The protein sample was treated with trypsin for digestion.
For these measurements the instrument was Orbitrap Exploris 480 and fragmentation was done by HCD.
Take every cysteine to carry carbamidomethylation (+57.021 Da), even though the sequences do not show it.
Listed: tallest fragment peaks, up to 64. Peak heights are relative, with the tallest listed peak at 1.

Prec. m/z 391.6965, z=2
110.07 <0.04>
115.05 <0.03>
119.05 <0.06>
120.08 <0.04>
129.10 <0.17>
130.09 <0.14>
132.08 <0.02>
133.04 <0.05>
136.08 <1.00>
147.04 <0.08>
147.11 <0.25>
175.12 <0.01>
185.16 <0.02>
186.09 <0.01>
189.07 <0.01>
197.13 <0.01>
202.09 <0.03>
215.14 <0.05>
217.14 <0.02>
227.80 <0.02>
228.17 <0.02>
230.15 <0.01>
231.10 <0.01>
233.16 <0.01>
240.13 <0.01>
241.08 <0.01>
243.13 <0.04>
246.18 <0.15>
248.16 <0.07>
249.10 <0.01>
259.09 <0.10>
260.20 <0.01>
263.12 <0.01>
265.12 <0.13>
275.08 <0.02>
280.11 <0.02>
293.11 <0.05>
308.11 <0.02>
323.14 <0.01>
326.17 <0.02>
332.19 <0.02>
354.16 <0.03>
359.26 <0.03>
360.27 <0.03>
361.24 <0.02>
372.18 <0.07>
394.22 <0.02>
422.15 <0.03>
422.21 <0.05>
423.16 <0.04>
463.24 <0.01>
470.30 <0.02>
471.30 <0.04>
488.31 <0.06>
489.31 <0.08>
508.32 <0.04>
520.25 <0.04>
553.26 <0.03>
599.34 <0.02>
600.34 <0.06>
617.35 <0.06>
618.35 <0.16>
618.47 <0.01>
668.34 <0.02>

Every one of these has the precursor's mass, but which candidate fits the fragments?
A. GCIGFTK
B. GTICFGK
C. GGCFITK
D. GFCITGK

C. Series b and y, matched ions: 2 for A, 1 for B, 8 for C and 1 for D.

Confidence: 99%
Ion assignments:
- 115.05: b2
- 120.08: Imm-F
- 129.10: y1-H2O
- 130.09: y1-NH3
- 133.04: Imm-C(cam)
- 147.11: y1
- 230.15: y2-H2O
- 248.16: y2
- 275.08: b3
- 361.24: y3
- 422.15: b4
- 508.32: y4
- 668.34: y5